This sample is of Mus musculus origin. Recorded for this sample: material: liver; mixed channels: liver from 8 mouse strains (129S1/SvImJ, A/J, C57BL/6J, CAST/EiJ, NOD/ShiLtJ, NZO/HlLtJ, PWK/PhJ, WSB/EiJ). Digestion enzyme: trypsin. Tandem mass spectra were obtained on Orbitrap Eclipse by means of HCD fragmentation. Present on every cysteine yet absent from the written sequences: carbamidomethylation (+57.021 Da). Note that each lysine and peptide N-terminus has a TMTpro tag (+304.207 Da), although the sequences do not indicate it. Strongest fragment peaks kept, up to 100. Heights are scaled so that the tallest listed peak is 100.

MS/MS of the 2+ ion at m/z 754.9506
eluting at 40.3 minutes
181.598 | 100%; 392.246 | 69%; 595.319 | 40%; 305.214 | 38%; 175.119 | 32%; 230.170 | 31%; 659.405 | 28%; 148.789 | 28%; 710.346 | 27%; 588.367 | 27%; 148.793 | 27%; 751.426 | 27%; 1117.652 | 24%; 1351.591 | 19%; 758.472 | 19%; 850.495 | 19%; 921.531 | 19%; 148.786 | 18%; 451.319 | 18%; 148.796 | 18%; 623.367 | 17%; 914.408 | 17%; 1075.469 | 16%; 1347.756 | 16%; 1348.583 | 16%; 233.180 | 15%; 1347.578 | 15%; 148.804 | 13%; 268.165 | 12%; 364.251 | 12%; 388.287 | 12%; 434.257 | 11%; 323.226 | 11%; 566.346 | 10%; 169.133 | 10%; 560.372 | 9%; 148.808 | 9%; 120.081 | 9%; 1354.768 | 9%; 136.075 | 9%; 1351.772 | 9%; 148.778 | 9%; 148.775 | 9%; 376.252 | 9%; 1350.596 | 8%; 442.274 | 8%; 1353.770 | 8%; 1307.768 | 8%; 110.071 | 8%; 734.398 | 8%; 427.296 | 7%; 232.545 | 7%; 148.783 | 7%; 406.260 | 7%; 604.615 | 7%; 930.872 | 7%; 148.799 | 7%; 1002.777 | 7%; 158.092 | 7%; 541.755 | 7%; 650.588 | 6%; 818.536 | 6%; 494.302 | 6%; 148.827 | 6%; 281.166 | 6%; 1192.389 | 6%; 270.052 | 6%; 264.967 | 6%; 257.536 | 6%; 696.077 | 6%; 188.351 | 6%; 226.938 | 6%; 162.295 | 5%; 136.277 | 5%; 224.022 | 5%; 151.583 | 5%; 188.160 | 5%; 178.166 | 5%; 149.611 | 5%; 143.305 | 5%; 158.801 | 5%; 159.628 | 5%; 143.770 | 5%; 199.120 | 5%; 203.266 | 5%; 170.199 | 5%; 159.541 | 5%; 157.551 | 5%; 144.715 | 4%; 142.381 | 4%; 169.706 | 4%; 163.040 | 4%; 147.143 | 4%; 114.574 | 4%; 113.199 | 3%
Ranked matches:
#1 SPVAVQGS[Formyl]K: probable, 90%
Mods: formylation on S8
Molecular formula: C54[13C]14H115N13[15N]4O20
Calculated monoisotopic mass: 1507.8855 Da
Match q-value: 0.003
Source protein: Delta(3,5)-Delta(2,4)-dienoyl-CoA isomerase, mitochondrial (Ech1, O35459)
Location: 267-275
Taxon: Mus musculus
Labelled peaks:
b1+ 392.246
tag ion 305.214
b4+ 659.405
b3+ 588.367
y4+ 751.426
y8+ 1117.652
b5+ 758.472
y5+ 850.495
y6+ 921.531
y1+ 451.319
y3+ 623.367
internal PVA 268.165
a1+ 364.251
y2+ 566.346
a3+ 560.372
y4-NH3+ 734.398